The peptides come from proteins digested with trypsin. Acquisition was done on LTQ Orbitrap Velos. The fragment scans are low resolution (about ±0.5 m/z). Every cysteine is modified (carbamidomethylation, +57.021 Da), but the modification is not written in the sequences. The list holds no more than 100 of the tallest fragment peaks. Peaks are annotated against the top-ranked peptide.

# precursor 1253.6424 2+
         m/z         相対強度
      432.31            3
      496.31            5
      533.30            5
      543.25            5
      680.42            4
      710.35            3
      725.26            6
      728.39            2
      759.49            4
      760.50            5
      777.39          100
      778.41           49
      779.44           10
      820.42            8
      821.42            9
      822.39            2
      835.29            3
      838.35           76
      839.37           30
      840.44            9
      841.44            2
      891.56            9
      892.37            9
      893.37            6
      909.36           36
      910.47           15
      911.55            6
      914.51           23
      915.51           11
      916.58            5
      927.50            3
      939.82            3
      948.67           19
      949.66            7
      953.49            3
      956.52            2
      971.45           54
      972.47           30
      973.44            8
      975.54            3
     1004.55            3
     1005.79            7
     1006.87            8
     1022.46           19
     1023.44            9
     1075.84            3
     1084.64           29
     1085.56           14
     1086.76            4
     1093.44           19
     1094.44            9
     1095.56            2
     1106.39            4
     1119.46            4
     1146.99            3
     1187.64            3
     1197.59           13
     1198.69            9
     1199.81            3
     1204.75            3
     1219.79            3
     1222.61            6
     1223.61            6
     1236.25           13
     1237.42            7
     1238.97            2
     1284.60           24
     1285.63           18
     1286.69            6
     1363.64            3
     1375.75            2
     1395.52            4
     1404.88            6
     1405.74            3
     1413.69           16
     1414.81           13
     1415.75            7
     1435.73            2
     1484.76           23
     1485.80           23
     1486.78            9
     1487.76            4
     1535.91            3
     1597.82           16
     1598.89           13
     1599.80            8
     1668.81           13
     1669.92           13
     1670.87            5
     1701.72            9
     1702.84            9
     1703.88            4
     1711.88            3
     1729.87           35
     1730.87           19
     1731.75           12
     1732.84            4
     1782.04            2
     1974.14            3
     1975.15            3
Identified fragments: 432.31 is y4 | 533.30 is y5 | 680.42 is y6 | 777.39 is y7 | 914.51 is y8 | 971.45 is y9 | 1084.64 is y10 | 1197.59 is y11 | 1284.60 is y12 | 1413.69 is y13 | 1484.76 is y14 | 1597.82 is y15 | 1668.81 is y16 | 1782.04 is y17 | 891.56 is y17++ | 948.67 is y18++ | 496.31 is b5 | 725.26 is b7 | 838.35 is b8 | 909.36 is b9 | 1022.46 is b10 | 1093.44 is b11 | 1222.61 is b12 | 1729.87 is b17 | 953.49 is y9-H2O | 820.42 is b8-H2O | 821.42 is b8-NH3 | 892.37 is b9-NH3 | 1004.55 is b10-H2O | 1711.88 is b17-H2O | 778.41 is y7 isotope | 822.39 is b8-NH3 isotope | 839.37 is b8 isotope | 893.37 is b9-NH3 isotope | 910.47 is b9 isotope | 915.51 is y8 isotope | 972.47 is y9 isotope | 1023.44 is b10 isotope | 1085.56 is y10 isotope | 1094.44 is b11 isotope | 1198.69 is y11 isotope | 1285.63 is y12 isotope | 1414.81 is y13 isotope | 1485.80 is y14 isotope | 1598.89 is y15 isotope | 1669.92 is y16 isotope | 1730.87 is b17 isotope
Candidates, best first:
- [Gln->pyro-Glu]-QALAEDNLALAESLLGHPFTISGR (99%)
Chemical formula: C111H176N30O36
Calculated monoisotopic mass: 2505.2864 Da
Explained intensity: 77%
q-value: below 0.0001
Neutral mass: 2505.270 Da